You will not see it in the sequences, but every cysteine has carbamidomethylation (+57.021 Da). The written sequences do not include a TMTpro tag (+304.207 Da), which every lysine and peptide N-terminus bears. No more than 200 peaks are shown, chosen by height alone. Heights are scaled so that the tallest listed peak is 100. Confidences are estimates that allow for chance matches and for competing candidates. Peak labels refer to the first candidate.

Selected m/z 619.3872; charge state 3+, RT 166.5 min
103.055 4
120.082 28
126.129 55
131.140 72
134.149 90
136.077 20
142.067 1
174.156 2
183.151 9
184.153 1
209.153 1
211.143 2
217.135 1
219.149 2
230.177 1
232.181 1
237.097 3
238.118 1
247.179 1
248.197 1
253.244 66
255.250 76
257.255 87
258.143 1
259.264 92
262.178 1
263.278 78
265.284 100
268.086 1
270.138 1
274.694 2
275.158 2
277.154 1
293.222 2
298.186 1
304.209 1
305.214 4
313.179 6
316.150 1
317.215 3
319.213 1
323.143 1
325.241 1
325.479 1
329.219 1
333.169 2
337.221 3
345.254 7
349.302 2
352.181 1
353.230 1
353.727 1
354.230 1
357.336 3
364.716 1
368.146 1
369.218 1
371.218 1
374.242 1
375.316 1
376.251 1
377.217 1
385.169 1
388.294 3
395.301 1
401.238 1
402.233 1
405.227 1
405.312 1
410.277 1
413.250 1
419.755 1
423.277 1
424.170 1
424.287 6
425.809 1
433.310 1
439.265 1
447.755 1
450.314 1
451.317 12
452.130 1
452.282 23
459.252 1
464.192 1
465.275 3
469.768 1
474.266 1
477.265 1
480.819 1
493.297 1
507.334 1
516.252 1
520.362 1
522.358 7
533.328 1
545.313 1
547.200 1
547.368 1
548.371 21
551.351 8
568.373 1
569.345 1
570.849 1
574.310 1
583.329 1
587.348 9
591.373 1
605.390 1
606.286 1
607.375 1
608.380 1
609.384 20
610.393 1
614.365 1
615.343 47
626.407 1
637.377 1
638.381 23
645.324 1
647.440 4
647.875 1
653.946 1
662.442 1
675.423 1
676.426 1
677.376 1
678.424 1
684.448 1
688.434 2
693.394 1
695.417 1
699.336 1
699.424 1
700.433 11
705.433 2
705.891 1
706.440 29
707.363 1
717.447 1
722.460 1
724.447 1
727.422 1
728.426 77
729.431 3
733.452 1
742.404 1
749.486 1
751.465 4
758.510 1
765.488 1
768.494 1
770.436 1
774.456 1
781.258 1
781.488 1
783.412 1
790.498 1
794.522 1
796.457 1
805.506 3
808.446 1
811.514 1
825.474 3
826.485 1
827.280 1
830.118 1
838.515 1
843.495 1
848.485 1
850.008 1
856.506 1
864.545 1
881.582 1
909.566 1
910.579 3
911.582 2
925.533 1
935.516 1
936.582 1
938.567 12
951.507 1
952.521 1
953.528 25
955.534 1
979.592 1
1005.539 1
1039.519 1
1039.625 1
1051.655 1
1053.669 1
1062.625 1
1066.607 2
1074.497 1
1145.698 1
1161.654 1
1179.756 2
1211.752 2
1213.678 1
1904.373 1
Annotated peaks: y1 at 451.317, y2 at 522.358, y3 at 609.384, y4 at 706.440, y4++ at 353.727, y5 at 805.506, b1 at 452.282, b2 at 615.343, b3 at 728.426, b4 at 825.474, b5 at 938.567, b6 at 1051.655, y1-H2O at 433.310, y3-H2O at 591.373, y4-H2O at 688.434, y7-H2O++ at 507.334, a1 at 424.287, a2 at 587.348, a3 at 700.433, int PILVPS at 607.375, F immonium at 120.082, Y immonium at 136.077, tag ion at 305.214, reporter at 126.129, reporter at 131.140, reporter at 134.149, y4++ 13C at 354.230, int PILVPS 13C at 608.380, y3 13C at 610.393, b3 13C at 729.431
Shortlist:
1) FYLPILVPSAK, near certain
Modified residues: only the fixed ones
Monoisotopic mass: 1855.1468 Da
Share of listed intensity explained: 43%
Bond coverage: 10 of 10
Measured neutral mass: 1855.140 Da
Order not shown by the fragments: none

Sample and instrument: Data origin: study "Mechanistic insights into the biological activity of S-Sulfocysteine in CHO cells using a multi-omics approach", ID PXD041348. Origin (species): Cricetulus griseus. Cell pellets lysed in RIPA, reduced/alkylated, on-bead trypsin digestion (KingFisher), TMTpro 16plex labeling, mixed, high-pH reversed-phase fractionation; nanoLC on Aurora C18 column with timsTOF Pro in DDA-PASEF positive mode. Sample details: run type: fraction series; strain: CHO-K1 GS; material: cells; extract: tryptic peptides, high pH reversed-phase fraction; fraction: fraction 4. Protein cleavage by trypsin. Acquisition instrument: timsTOF Pro.